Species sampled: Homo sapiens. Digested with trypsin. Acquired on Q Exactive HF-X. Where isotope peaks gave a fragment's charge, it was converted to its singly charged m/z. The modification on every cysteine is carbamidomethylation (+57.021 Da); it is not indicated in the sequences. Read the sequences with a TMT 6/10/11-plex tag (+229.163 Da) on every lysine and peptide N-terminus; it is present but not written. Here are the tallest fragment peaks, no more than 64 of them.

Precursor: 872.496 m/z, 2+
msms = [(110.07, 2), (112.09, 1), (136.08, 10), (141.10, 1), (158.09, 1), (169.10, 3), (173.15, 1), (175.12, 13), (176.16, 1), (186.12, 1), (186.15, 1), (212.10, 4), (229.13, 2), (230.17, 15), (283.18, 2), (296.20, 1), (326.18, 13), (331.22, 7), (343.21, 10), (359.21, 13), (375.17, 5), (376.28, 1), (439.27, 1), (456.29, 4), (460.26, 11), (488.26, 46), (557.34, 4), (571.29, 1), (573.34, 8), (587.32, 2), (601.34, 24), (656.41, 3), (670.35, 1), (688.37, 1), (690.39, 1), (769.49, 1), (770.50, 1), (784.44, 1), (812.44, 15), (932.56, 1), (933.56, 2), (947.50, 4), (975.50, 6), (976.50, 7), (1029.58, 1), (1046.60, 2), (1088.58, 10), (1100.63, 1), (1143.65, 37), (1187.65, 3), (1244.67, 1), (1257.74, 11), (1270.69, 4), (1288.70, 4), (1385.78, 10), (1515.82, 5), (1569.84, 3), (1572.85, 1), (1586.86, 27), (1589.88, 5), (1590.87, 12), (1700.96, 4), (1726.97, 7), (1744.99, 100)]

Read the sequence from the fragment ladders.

The 2+ precursor ion, m/z 872.496, has neutral mass 1742.977 Da.

From the C-terminus, the y series, with water plus one proton (19.018) as its origin:
y1 175.12: +156.10 = R
y3 343.21: +168.09 = tentatively A + P, order unknown
y4 456.29: +113.08 = L/I
y5 557.34: +101.05 = T
y6 656.41: +99.07 = V
y7 769.49: +113.08 = L/I
y8 932.56: +163.07 = Y
y9 1046.60: +114.04 = N
y10 1143.65: +97.05 = P
y12 1385.78: +242.13 = tentatively E + L/I, order unknown
Beyond the last y ion, up to the whole peptide (MH+): 358.20 = E with the terminal +229.16

Take a proton (1.007) as the start and read the b series from the N-terminus:
b1 359.21: +358.20 = E with the terminal +229.16
b2 488.26: +129.05 = E
b3 601.34: +113.08 = L/I
b5 812.44: +211.10 = tentatively N + P, order unknown
b6 975.50: +163.06 = Y
b7 1088.58: +113.08 = L/I
b8 1187.65: +99.07 = V
b9 1288.70: +101.05 = T

The steps fix EELPNYLVTL[gap 168.09]R, where a mass stands for residues that they leave open. Leu and Ile weigh the same, so both are written L.

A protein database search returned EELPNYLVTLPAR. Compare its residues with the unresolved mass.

Gap 168.09 -> PA (168.090)
The whole peptide comes to 1742.977 Da, against 1742.977 measured.

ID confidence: confident, 99%
Ion assignments: imm R-NH3 at 112.09, imm Y at 136.08, internal-PA-CO at 141.10, y(1)-NH3 at 158.09, internal-PA at 169.10, y(1) at 175.12, internal-PN at 212.10, y(2)-NH3 at 229.13, whole tag at 230.17, y(3)-NH3 at 326.18, a(1) at 331.22, y(3) at 343.21, b(1) at 359.21, internal-PNY at 375.17, y(4)-NH3 at 439.27, y(4) at 456.29, a(2) at 460.26, b(2) at 488.26, y(5) at 557.34, a(3) at 573.34, internal-PNYLV at 587.32, b(3) at 601.34, y(6) at 656.41, internal-PNYLVT at 688.37, y(7) at 769.49, a(5) at 784.44, b(5) at 812.44, y(8) at 932.56, a(6) at 947.50, b(6) at 975.50, b(6) 13C at 976.50, y(9)-NH3 at 1029.58, y(9) at 1046.60, b(7) at 1088.58, y(10) at 1143.65, b(8) at 1187.65, b(9)-H2O at 1270.69, b(9) at 1288.70, y(12) at 1385.78